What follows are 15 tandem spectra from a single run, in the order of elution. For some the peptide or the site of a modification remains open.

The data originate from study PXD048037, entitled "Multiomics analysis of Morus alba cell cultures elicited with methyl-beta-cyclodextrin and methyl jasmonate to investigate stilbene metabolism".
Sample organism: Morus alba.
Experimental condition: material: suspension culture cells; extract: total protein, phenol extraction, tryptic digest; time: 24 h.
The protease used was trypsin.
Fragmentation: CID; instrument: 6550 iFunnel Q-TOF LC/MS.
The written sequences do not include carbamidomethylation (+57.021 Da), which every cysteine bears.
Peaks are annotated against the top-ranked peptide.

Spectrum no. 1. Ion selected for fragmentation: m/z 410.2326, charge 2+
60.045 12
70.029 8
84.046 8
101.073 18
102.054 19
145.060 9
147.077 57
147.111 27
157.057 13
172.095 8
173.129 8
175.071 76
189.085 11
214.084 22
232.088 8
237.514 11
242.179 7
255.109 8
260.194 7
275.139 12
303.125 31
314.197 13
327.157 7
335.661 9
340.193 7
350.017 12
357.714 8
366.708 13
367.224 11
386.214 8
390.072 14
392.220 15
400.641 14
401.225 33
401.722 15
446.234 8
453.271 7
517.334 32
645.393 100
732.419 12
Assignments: y1 +K (147.11) | y2 +I (260.19) | y5 +GSI (517.33) | y7 +GA (645.39) | y8 +S (732.42) | y8 2+ (366.71) | b2 +SS (175.07) | b3 +G (232.09) | b4 +A (303.13) | y7-H2O 2+ (314.20) | y8-H2O 2+ (357.71) | b2-H2O (157.06) | b3-H2O (214.08) | a1 (60.05) | a2 (147.08) | precursor-H2O 2+ (401.23) | precursor-NH3 2+ (401.72) | internal SG (145.06)
Peptide candidates:
  SSGAGSIIK | almost certain
PTMs: none | Monoisotopic mass: 818.4498 Da | Order taken from the database: G5-I7

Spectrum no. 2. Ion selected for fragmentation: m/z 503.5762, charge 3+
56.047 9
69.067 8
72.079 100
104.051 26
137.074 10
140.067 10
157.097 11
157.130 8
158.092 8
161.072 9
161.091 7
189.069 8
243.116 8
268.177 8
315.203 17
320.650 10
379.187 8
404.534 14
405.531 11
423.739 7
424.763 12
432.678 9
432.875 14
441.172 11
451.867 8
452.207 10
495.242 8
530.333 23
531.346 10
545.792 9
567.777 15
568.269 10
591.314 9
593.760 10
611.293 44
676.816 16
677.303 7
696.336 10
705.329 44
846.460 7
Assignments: y5 (530.33) | y6 2+ +V (315.20) | y8 +GC (846.46) | y8 2+ (423.74) | y10 2+ +CQ (567.78) | y11 2+ +S (611.29) | y12 2+ +M (676.82) | y13 2+ +G (705.33) | b2 +VG (157.10) | y1-NH3 (158.09) | internal GM-CO (161.07) | internal GM (189.07) | immonium V (72.08) | immonium M (104.05)
Peptide candidates:
  VGMSCQGCVGAVKR | almost certain
PTMs: only the fixed ones | Monoisotopic mass: 1507.7058 Da | Order taken from the database: C5-Q6, G7-C8, G10-R14

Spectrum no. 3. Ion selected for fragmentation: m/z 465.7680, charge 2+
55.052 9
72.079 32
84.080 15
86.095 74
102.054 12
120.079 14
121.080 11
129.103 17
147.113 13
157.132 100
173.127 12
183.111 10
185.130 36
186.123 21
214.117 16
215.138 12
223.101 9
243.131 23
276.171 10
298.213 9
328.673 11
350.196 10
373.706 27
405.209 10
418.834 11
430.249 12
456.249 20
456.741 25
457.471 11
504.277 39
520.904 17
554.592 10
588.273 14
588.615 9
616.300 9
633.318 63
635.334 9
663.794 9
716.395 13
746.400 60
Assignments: y3 +ETR (405.21) | y4 +V (504.28) | y5 +E (633.32) | y6 +L (746.40) | y6 2+ (373.71) | y7 2+ +L (430.25) | b2 +AL (185.13) | b3 +L (298.21) | y5-NH3 (616.30) | a2 (157.13) | immonium V (72.08) | immonium L/I (86.10) | immonium E (102.05)
Peptide candidates:
  ALLEVETR | almost certain
PTMs: none | Monoisotopic mass: 929.5182 Da | Order taken from the database: E6-R8

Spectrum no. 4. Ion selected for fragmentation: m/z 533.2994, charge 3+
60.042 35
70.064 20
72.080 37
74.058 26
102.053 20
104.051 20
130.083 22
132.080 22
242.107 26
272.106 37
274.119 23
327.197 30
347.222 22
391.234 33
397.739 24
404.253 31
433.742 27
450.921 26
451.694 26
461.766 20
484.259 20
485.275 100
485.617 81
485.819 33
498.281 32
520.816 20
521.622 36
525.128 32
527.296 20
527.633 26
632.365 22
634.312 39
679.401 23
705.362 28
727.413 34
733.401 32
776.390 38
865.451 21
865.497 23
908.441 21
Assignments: y1 2+ +K (74.06) | y3 +TV (347.22) | y4 +G (404.25) | y6 +VE (632.37) | y7 +T (733.40) | y14 2+ (727.41) | y14 3+ (485.28) | b3 +SGP (242.11) | precursor-H2O 3+ (527.30) | precursor-NH3 3+ (527.63) | immonium P (70.06) | immonium V (72.08)
Peptide candidates:
  SGPLKPGVETVEGTVK | highly likely
PTMs: none | Monoisotopic mass: 1596.8723 Da | Order taken from the database: S1-G2, L4-E9, V11-E12, T14-V15

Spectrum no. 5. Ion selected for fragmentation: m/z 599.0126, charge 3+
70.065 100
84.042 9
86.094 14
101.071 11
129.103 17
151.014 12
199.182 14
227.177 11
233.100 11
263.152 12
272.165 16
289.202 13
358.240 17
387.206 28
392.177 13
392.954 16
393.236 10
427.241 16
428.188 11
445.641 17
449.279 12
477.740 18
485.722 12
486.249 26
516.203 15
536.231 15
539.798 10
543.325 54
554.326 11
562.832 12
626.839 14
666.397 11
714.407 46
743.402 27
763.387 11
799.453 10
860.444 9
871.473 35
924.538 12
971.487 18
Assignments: y5 (543.33) | y5 2+ (272.17) | y7 +AE (743.40) | y8 +Q (871.47) | b7 (714.41) | b9 +PL (924.54) | b12 2+ +QAE (626.84) | immonium P (70.07) | immonium L/I (86.09) | immonium Q (101.07)
Peptide candidates:
  KLIGSTNPLQAEPGTIR | highly likely
PTMs: none | Monoisotopic mass: 1793.9999 Da | Order taken from the database: K1-N7, P8-L9, A11-E12, P13-R17

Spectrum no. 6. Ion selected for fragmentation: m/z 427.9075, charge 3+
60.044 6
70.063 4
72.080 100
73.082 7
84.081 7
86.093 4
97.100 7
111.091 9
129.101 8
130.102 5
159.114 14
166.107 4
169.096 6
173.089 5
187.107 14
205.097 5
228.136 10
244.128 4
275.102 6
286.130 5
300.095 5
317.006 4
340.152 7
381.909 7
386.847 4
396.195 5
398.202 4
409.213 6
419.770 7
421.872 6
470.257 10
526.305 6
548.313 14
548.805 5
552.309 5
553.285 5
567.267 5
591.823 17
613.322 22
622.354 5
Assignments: y5 (613.32) | y8 2+ +NIV (470.26) | y10 2+ +GV (548.31) | y11 2+ +S (591.82) | b2 +VS (187.11) | b3 +G (244.13) | b2-H2O (169.10) | b6-H2O (552.31) | a2 (159.11) | internal FG (205.10) | internal NI (228.14) | immonium S (60.04) | immonium P (70.06) | immonium V (72.08) | immonium L/I (86.09) | immonium V M+1 (73.08)
Peptide candidates:
  VSGVNIVPHFGR | highly likely
PTMs: none | Monoisotopic mass: 1280.6990 Da | Order taken from the database: N5-V7, P8-R12

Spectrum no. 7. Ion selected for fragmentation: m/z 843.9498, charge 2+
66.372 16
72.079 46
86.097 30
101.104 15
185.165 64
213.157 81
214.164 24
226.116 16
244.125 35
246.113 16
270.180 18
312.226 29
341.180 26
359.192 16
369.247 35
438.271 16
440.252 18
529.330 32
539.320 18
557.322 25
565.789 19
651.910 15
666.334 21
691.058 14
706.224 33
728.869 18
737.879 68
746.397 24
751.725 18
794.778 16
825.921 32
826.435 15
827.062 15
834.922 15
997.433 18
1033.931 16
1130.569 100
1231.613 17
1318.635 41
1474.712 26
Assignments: y6 (746.40) | y10 (1130.57) | y10 2+ (565.79) | y11 +T (1231.61) | y12 +S (1318.64) | y14 +VG (1474.71) | y14 2+ (737.88) | b2 +LV (213.16) | b3 +V (312.23) | b4 +G (369.25) | b6 +ST (557.32) | y14-H2O 2+ (728.87) | b5-H2O (438.27) | b6-H2O (539.32) | a2 (185.17) | a6 (529.33) | precursor-H2O 2+ (834.92) | immonium V (72.08) | immonium L/I (86.10)
Peptide candidates:
  LVVGSTPASELTVEER | highly likely
PTMs: none | Monoisotopic mass: 1685.8836 Da | Order taken from the database: L1-V2, P7-E10, L11-R16

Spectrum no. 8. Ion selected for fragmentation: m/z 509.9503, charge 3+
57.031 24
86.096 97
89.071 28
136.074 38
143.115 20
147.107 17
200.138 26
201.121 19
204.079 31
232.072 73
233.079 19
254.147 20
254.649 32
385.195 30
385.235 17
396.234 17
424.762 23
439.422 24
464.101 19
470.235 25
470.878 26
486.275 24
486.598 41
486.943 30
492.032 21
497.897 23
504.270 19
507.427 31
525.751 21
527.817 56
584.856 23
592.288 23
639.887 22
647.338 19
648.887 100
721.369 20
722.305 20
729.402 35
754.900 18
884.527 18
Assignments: y7 (884.53) | y9 2+ +GL (527.82) | y11 2+ +EL (648.89) | y12 3+ +C (486.28) | b2 +AC (232.07) | y11-H2O 2+ (639.89) | a2 (204.08) | precursor-NH3 3+ (504.27) | immonium L/I (86.10)
Peptide candidates:
  ACELGLQVKPWVK | highly likely
PTMs: only the fixed ones | Monoisotopic mass: 1526.8279 Da | Order taken from the database: E3-L4, G5-L6, Q7-K13

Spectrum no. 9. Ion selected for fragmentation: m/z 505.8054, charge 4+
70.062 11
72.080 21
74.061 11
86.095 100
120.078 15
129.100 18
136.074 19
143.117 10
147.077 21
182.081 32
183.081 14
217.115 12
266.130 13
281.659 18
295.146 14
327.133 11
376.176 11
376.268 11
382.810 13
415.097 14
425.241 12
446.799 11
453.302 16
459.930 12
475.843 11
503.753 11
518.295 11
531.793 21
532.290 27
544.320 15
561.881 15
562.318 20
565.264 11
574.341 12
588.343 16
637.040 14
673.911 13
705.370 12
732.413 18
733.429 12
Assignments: y1 2+ +K (74.06) | y5 (562.32) | y5 2+ (281.66) | y7 +GI (732.41) | y10 2+ +ELL (544.32) | b9 2+ (531.79) | b10 2+ +L (588.34) | y1-H2O (129.10) | b5-H2O (574.34) | immonium V (72.08) | immonium L/I (86.10) | b9 2+ M+1 (532.29)
Peptide candidates:
  LKNHVELVELLGIADTKK | highly likely
PTMs: none | Monoisotopic mass: 2019.1728 Da | Order taken from the database: L1-V8, G12-I13, A14-K17

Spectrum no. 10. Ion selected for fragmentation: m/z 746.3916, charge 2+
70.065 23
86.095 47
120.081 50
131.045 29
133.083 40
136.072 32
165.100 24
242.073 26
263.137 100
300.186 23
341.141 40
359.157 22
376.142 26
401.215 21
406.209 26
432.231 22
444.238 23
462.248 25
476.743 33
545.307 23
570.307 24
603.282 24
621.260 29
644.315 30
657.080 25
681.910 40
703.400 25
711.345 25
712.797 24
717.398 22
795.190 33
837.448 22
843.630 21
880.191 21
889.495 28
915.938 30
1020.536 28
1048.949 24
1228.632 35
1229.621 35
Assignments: y6 (703.40) | y8 +SV (889.50) | y9 +M (1020.54) | b4 (359.16) | b6 +LM (603.28) | immonium L/I (86.10)
Peptide candidates:
  DGSVLMSVSLDQLK | highly likely
PTMs: none | Monoisotopic mass: 1490.7650 Da | Order taken from the database: D1-V4, S7-V8, S9-K14

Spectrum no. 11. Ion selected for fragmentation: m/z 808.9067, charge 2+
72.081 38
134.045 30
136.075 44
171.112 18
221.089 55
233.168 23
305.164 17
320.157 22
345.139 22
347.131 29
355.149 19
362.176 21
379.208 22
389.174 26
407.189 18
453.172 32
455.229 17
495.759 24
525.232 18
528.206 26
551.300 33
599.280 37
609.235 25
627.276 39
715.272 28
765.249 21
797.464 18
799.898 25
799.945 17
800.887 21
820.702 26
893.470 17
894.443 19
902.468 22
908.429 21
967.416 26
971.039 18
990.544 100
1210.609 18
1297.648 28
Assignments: y4 (551.30) | y7 +TIQ (893.47) | y8 +P (990.54) | y10 +GY (1210.61) | y11 +S (1297.65) | b2 +YG (221.09) | b3 +V (320.16) | b4 +S (407.19) | b6 +GY (627.28) | b4-H2O (389.17) | a6 (599.28) | precursor-H2O 2+ (799.90) | immonium V (72.08) | immonium Y (136.08)
Peptide candidates:
  YGVSGYPTIQWFAK | highly likely
PTMs: none | Monoisotopic mass: 1615.8035 Da | Order taken from the database: Y1-G2, G5-Y6, T8-Q10, W11-K14

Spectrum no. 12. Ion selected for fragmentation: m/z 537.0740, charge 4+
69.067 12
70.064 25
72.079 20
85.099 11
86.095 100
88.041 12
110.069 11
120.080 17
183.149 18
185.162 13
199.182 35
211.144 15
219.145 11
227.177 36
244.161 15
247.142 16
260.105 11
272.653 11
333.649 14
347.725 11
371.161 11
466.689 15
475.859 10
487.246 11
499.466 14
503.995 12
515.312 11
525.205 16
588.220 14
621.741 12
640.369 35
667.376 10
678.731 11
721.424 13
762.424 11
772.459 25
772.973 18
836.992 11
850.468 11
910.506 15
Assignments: y14 2+ (772.46) | y14 3+ (515.31) | y15 2+ +E (836.99) | y16 2+ +F (910.51) | y17 3+ +V (640.37) | b2 +LL (227.18) | a2 (199.18) | internal PI-CO (183.15) | internal PI (211.14) | internal VF (247.14) | immonium P (70.06) | immonium V (72.08) | immonium L/I (86.10) | immonium H (110.07) | immonium F (120.08)
Peptide candidates:
  LLVFEPIKPAVDEAILHLK | about even

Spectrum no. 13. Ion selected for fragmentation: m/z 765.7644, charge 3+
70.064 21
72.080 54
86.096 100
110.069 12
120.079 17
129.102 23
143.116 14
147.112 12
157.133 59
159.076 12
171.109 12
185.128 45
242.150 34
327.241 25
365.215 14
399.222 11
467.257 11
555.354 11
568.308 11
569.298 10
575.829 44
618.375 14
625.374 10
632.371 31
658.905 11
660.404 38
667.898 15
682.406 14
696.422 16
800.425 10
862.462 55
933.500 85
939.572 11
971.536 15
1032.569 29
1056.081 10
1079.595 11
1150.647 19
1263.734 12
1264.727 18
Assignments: y1 +K (147.11) | y3 +AF (365.22) | y6 +PVV (660.40) | y15 2+ (800.43) | y20 2+ (1056.08) | b2 +AL (185.13) | b3 +G (242.15) | b7 (696.42) | y1-H2O (129.10) | a2 (157.13) | internal LGLD (399.22) | immonium P (70.06) | immonium V (72.08) | immonium L/I (86.10) | immonium F (120.08)
Peptide candidates:
  ALGLDLLNNPDLVATDPVVAFK | highly likely
PTMs: none | Monoisotopic mass: 2294.2522 Da | Order taken from the database: A1-L2, L4-L7, N8-D16, P17-V19, A20-F21

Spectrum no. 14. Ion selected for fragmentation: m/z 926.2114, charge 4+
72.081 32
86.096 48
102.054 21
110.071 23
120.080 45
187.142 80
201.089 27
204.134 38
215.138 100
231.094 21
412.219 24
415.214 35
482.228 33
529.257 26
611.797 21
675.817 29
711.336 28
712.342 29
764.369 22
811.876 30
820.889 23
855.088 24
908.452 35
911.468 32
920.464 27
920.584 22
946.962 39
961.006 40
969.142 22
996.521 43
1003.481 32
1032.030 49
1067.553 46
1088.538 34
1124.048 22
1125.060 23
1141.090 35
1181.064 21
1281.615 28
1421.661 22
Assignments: y2 +GK (204.13) | y4 +YD (482.23) | y17 2+ (911.47) | y18 2+ +V (961.01) | y19 2+ +A (996.52) | y20 2+ +A (1032.03) | y21 2+ +A (1067.55) | y22 2+ +F (1141.09) | b8 (908.45) | b12 2+ (675.82) | b13 +A (1421.66) | b13 2+ (711.34) | b4-H2O (412.22) | b15-NH3 2+ (811.88) | internal EA (201.09) | immonium V (72.08) | immonium L/I (86.10) | immonium E (102.05) | immonium H (110.07) | immonium F (120.08)
Peptide candidates:
  TTNLPHMLPSEEAFAAAVSALGIENKDDVVVYDGK | highly likely
PTMs: none | Monoisotopic mass: 3700.8294 Da | Order taken from the database: T1-L8, P9-E12, S19-V31, Y32-D33, G34-K35

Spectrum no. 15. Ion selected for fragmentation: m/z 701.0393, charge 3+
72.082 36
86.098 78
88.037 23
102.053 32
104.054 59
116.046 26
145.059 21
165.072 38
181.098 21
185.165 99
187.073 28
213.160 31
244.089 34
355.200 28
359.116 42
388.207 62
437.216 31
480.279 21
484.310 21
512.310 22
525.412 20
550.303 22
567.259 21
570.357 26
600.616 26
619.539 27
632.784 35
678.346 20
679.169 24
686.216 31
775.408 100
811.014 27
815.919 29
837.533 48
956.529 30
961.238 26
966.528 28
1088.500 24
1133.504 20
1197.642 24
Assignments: y3 +FDR (437.22) | y4 +L (550.30) | y5 +Q (678.35) | y6 +P (775.41) | y6 2+ (388.21) | y10 (1133.50) | y10 2+ (567.26) | y11 2+ +M (632.78) | b2 +VL (213.16) | b8 (837.53) | b12 (1197.64) | b5-H2O (480.28) | a2 (185.17) | internal GE (187.07) | internal DGGE (359.12) | immonium V (72.08) | immonium L/I (86.10) | immonium M (104.05)
Peptide candidates:
  VLLGDILLMDGGEPQLFDR | highly likely
PTMs: none | Monoisotopic mass: 2100.0925 Da | Order taken from the database: V1-L2, L3-L8, D10-G12, F17-R19